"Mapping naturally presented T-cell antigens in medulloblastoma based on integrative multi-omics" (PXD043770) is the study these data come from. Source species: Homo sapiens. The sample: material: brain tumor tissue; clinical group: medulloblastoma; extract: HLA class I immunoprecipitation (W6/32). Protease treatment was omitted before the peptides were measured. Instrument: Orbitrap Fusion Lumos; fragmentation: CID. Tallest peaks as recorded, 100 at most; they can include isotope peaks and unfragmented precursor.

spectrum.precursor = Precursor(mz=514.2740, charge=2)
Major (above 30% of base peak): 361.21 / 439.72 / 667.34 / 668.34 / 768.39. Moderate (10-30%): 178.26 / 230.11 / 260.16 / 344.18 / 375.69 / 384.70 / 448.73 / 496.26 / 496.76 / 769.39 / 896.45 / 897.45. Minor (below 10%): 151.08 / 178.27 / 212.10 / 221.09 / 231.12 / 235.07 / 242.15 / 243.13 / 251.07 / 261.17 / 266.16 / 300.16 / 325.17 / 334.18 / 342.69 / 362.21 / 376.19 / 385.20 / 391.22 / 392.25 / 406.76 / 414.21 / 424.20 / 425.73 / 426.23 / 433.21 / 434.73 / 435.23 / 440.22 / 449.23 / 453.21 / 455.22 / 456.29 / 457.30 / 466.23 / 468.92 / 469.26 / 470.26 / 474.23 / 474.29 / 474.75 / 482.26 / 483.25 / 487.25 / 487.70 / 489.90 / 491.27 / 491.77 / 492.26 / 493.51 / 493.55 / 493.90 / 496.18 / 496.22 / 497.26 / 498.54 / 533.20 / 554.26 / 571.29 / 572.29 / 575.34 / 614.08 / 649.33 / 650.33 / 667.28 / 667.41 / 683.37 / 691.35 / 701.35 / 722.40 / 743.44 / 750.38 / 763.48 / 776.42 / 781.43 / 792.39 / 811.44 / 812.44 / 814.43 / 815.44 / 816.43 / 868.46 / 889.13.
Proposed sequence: HVSETITQL [very high]
Molecular formula: C44H74N12O16; Calculated monoisotopic mass: 1026.5346 Da; Matched intensity: 72%; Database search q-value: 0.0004
Assignments:
212.10 → int. TQ-H2O
230.11 → int. TQ
231.12 → int. TQ isotope
242.15 → y2-H2O
243.13 → y2-NH3
260.16 → y2
261.17 → y2 isotope
325.17 → b6-H2O++
334.18 → b6++
344.18 → y3-NH3
361.21 → y3
362.21 → y3 isotope
375.69 → b7-H2O++
376.19 → b7-H2O++ isotope
384.70 → b7++
385.20 → b7++ isotope
439.72 → b8-H2O++
440.22 → b8-H2O++ isotope
448.73 → b8++
449.23 → b8++ isotope
453.21 → b4
474.29 → y4
554.26 → b5
575.34 → y5
649.33 → b6-H2O
650.33 → b6-H2O isotope
667.34 → b6
668.34 → b6 isotope
750.38 → b7-H2O
768.39 → b7
769.39 → b7 isotope
896.45 → b8
897.45 → b8 isotope